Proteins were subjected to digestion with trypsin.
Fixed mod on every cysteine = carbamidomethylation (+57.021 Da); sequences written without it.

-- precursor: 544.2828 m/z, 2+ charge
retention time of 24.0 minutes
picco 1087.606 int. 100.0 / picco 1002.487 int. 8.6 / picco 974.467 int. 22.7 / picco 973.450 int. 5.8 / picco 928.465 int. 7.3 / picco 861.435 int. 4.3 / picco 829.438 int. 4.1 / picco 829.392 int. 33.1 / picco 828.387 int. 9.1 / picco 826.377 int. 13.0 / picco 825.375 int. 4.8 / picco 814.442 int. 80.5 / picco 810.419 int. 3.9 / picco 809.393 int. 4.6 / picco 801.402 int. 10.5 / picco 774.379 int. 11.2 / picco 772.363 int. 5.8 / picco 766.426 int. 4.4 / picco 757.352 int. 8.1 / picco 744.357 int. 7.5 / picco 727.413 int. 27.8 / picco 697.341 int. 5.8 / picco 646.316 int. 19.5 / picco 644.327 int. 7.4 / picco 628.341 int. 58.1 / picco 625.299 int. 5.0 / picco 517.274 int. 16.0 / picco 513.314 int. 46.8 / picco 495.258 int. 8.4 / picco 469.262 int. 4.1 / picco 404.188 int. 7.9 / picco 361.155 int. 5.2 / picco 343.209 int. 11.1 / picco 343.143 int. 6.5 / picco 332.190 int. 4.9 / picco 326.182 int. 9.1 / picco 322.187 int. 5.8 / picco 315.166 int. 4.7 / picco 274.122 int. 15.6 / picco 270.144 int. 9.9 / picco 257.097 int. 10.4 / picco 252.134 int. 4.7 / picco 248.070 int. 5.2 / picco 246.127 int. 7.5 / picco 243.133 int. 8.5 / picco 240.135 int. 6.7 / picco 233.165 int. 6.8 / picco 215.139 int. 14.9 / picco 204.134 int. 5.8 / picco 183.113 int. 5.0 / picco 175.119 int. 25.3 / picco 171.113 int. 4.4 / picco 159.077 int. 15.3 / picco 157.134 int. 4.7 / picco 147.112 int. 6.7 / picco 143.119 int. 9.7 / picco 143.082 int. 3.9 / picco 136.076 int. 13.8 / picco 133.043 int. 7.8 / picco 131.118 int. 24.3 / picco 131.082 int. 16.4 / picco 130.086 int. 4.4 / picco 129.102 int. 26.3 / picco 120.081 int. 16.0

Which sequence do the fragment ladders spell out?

The precursor has m/z 544.2828 and charge 2+, which gives a neutral mass of 1086.551 Da.

From a start of water plus a proton (19.018), the y ions read from the C-terminal end:
y1 175.119: +156.101 = R
y3 343.209: +168.090 = a gap consistent with A + P
y5 513.314: +170.105 = a gap consistent with A + V, or G + L/I
y6 628.341: +115.027 = D
y7 727.413: +99.072 = V
y8 814.442: +87.029 = S
y9 974.467: +160.025 = C(+57.02)
From the final y ion to the whole peptide (MH+): 113.09 = L/I

b series, N-terminal residue first, counted from a proton (1.007):
b2 274.122: +273.115 = a gap consistent with C(+57.02) + L/I, or S + W
b3 361.155: +87.033 = S

These steps get as far as LCSVD{170.105}{168.090}R, leaving the gaps open. Read L as L or I.

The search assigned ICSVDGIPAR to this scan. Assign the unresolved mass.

170.105 = GI (calculated 170.106)
168.090 = PA (calculated 168.090)
The whole peptide comes to 1086.549 Da, against 1086.551 measured.

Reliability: secure, 99%
Interpreted peaks: 175.119 y_1; 343.209 y_3; 513.314 y_5; 628.341 y_6; 727.413 y_7; 814.442 y_8; 974.467 y_9; 274.122 b_2; 361.155 b_3; 326.182 y_3-NH3; 343.143 b_3-H2O; 246.127 a_2; 133.043 immonium C(cam)
Looks chimeric with: SAVGFEYQGK [z=2] - 147.112 y_1; 159.077 b_2; 204.134 y_2; 315.166 b_4; 332.190 y_3; 495.258 y_4; 828.387 y_7